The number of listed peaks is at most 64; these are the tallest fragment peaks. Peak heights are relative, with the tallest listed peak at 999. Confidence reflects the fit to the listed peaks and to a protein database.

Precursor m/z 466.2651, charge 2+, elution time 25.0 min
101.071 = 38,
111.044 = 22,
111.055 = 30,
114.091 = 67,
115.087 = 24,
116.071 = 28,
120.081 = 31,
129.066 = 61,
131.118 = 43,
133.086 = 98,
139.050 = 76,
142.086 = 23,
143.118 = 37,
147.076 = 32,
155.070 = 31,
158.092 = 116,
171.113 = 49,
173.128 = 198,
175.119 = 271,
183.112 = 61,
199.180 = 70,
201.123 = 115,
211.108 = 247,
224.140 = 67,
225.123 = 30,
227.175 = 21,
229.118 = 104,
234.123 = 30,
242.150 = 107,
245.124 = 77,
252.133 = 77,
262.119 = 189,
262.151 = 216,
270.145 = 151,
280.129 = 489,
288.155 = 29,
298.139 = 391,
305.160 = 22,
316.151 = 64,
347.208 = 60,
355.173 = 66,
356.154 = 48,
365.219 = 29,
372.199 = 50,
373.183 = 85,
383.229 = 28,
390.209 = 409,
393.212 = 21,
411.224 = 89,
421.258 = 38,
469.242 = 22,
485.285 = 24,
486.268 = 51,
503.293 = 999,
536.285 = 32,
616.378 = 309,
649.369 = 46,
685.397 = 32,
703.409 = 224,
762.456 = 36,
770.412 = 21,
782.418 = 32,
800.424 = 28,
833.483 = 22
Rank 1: EVSLVTQR
Certainty: 75%
Next best: none
Peak assignments: 101.071 Imm-Q, 158.092 y1-NH3, 175.119 y1, 201.123 a2, 211.108 b2-H2O, 229.118 b2, 288.155 a3, 298.139 b3-H2O, 316.151 b3, 411.224 b4-H2O, 485.285 y4-H2O, 486.268 y4-NH3, 503.293 y4, 616.378 y5, 685.397 y6-H2O, 703.409 y6

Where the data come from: Proteolysis was carried out with trypsin. Note that the data were acquired on Q Exactive HF with HCD fragmentation.